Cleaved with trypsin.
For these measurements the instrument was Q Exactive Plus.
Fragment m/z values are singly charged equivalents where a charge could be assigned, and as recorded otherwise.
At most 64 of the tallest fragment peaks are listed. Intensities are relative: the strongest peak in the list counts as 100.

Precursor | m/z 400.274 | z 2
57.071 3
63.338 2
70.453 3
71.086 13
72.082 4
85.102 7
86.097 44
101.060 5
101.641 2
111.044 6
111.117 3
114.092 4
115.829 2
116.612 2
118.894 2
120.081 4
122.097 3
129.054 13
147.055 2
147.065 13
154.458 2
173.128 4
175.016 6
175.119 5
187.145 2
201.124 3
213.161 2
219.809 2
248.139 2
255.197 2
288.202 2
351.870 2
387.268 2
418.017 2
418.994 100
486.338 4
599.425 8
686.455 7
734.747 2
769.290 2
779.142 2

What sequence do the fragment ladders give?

Given a precursor m/z of 400.274 and a charge of 2+, the neutral mass equals 798.533 Da.

The y ladder begins at 19.018 (water plus a proton) and is read from the C-terminus:
y1 175.119: +156.101 = R
y2 288.202: +113.083 = L/I
y3 387.268: +99.066 = V
y4 486.338: +99.070 = V
y5 599.425: +113.087 = L/I
y6 686.455: +87.030 = S
Final y -> MH+: 113.09 = L/I

Answer: the peptide is ISIVVLR, with calculated mass 798.533 Da. Telling L from I takes more than these masses.

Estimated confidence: 0.99
Assigned peaks:
  72.08 imm. V
  86.10 imm. L/I
  173.13 a2+
  175.12 y1+
  201.12 b2+
  288.20 y2+
  387.27 y3+
  486.34 y4+
  599.43 y5+
  686.46 y6+